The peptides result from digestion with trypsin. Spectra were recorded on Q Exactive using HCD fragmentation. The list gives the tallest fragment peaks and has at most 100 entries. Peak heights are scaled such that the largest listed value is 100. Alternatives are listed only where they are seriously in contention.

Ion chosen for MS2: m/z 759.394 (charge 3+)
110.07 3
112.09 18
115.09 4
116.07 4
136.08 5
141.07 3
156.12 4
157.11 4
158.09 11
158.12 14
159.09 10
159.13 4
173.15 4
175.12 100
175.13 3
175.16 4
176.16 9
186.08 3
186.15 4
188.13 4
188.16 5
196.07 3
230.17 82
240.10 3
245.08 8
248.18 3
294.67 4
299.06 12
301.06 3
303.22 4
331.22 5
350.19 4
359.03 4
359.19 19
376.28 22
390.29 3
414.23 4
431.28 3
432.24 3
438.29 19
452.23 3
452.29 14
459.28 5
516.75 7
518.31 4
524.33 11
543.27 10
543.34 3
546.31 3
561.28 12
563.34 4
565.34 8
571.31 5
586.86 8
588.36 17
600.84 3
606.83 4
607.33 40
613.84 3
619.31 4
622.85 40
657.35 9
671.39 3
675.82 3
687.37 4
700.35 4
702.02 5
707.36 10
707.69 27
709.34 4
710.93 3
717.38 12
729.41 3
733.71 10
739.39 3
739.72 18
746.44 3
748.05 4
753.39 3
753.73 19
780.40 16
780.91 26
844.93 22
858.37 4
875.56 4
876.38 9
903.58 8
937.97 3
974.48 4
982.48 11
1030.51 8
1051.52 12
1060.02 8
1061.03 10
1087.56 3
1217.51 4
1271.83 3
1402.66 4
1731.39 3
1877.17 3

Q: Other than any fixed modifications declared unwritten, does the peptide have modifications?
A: Yes, namely a TMT 6/10/11-plex tag on the N-terminus and a TMT 6/10/11-plex tag on K4.

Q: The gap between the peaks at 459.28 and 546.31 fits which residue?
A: The interval measures 87.03 and matches serine (S), residue mass 87.03.

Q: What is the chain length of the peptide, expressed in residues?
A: Length: 15 residues.

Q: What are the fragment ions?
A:
- 175.12: y1 +R
- 294.67: y4++ +WAR
- 717.38: y5 +E
- 359.19: y5++
- 452.23: y7++ +AD
- 516.75: y8++ +E
- 331.22: b1 +(+229.16)-T
- 459.28: b2 +Q
- 546.31: b3 +S
- 903.58: b4 +K(+229.16)
- 452.29: b4++
- 565.34: b6++ +PE
- 622.85: b7++ +D
- 687.37: b8++ +E
- 780.40: b10++ +AD
- 844.93: b11++ +E
- 937.97: b12++ +W
- 157.11: y1-H2O
- 158.09: y1-NH3
- 571.31: y4-NH3
- 700.35: y5-NH3
- 350.19: y5-H2O++
- 613.84: b7-H2O++
- 303.22: a1
- 431.28: a2
- 518.31: a3
- 753.39: precursor-H2O+++
- 753.73: precursor-NH3+++
- 414.23: internal-WAR
- 543.27: internal-EWAR
- 671.39: internal-SK(+229.16)PE
- 112.09: Imm-R-NH3
- 159.09: Imm-W
- 230.17: whole tag
- 780.91: b10++ isotope

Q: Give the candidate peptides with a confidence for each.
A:
#1 (+229.16)-TQSK(+229.16)PEDEADEWARR (99%)